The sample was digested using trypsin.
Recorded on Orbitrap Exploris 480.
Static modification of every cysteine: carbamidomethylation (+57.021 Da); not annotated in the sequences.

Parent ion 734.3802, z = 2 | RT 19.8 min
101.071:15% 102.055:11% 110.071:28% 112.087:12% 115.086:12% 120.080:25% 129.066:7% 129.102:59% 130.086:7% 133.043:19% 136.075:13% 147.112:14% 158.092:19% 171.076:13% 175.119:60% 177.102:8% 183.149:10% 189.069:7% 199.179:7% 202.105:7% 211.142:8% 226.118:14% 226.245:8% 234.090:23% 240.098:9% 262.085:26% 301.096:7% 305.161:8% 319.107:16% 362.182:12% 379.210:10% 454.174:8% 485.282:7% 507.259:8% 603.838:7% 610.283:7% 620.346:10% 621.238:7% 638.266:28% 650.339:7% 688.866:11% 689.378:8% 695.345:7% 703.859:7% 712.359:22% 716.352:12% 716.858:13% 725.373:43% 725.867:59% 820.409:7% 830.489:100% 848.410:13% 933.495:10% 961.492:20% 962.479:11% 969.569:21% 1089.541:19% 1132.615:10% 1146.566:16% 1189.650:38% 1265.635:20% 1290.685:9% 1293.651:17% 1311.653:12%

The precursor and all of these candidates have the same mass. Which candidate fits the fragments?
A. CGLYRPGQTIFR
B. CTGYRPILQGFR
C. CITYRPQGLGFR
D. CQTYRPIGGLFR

Best fit: B

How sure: 99%
Ions assigned: y1 (175.119), y3 (379.210), y4 (507.259), y5 (620.346), y7 (830.489), y10++ (603.838), b2 (262.085), b3 (319.107), b5 (638.266), b7 (848.410), b8 (961.492), b9 (1089.541), b10 (1146.566), b11 (1293.651), y1-NH3 (158.092), y2-NH3 (305.161), y3-NH3 (362.182), y8-NH3 (969.569), y8-NH3++ (485.282), y9-NH3 (1132.615), y10-NH3 (1189.650), y11-NH3 (1290.685), b3-H2O (301.096), b5-NH3 (621.238), a1 (133.043), a2 (234.090), a7 (820.409), a8 (933.495), a11 (1265.635), p-H2O++ (725.373), p-NH3++ (725.867), PI-CO internal (183.149), PI internal (211.142), imm Q (101.071), imm R-NH3 (112.087), imm F (120.080), imm Y (136.075)